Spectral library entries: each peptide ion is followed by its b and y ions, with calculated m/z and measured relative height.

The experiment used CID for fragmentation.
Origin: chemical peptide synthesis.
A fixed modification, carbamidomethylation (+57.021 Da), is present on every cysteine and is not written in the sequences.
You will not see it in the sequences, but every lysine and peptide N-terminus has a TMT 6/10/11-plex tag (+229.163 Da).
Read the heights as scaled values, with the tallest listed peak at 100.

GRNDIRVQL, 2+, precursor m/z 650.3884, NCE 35
336.685 -> I=2 = b4(2+)
443.293 -> I=4 = b2
471.278 -> I=7 = b6(2+)
507.296 -> I=1 = y8(2+)
515.330 -> I=12 = y4
520.812 -> I=3 = b7(2+)
557.336 -> I=3 = b3
584.841 -> I=7 = b8(2+)
628.414 -> I=100 = y5
672.363 -> I=87 = b4
743.441 -> I=2 = y6
857.484 -> I=2 = y7

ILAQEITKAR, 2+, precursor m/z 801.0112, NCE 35
246.156 -> I=2 = y2
343.254 -> I=53 = b1
409.276 -> I=2 = y5(2+)
456.338 -> I=51 = b2
473.798 -> I=2 = y6(2+)
527.375 -> I=37 = b3
537.827 -> I=2 = y7(2+)
573.346 -> I=6 = y8(2+)
603.414 -> I=11 = y3
629.888 -> I=20 = y9(2+)
655.434 -> I=24 = b4
678.437 -> I=15 = b8(2+)
704.462 -> I=28 = y4
713.955 -> I=29 = b9(2+)
784.477 -> I=54 = b5
817.546 -> I=41 = y5
897.561 -> I=16 = b6
946.588 -> I=30 = y6
998.608 -> I=8 = b7
1074.647 -> I=41 = y7
1145.684 -> I=67 = y8
1258.768 -> I=100 = y9
1355.866 -> I=10 = b8
1426.903 -> I=28 = b9

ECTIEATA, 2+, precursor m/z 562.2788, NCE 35
191.103 -> I=14 = y2
262.140 -> I=7 = y3
359.213 -> I=3 = b1
391.182 -> I=10 = y4
504.266 -> I=100 = y5
519.243 -> I=93 = b2
605.314 -> I=3 = y6
620.291 -> I=14 = b3
733.375 -> I=28 = b4
765.345 -> I=10 = y7
862.418 -> I=17 = b5
933.455 -> I=52 = b6